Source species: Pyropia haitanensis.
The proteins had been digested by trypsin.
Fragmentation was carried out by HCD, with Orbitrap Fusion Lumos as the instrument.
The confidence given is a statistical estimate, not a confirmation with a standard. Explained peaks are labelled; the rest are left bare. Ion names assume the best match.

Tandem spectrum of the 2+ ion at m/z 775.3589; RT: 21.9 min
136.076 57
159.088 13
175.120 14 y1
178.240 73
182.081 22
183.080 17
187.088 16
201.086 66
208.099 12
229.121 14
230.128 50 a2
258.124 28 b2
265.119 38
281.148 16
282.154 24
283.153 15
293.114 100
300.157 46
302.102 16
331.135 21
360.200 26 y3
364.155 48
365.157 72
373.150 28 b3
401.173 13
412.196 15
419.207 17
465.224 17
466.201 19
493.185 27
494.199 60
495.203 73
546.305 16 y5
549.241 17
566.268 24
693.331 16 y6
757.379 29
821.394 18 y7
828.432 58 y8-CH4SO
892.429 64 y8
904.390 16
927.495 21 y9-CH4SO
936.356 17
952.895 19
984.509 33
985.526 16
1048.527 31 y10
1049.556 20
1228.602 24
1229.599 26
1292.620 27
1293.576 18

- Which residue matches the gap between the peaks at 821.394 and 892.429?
  The step is 71.035; alanine (A) has residue mass 71.037 and matches it.

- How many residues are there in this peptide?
  It has 14 residues.

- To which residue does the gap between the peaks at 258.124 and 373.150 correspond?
  The residue mass of aspartate (D) is 115.027, which matches the gap of 115.026.

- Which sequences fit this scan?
  #1 AWDEGVAQM[Oxidation]SVGQR, 0.99

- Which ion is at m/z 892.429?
  At m/z 892.429: y8, corresponding to the last 8 residues (AQMSVGQR), charge 1+.

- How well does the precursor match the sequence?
  Calculated m/z 775.3568 implies an error of +2.7 ppm.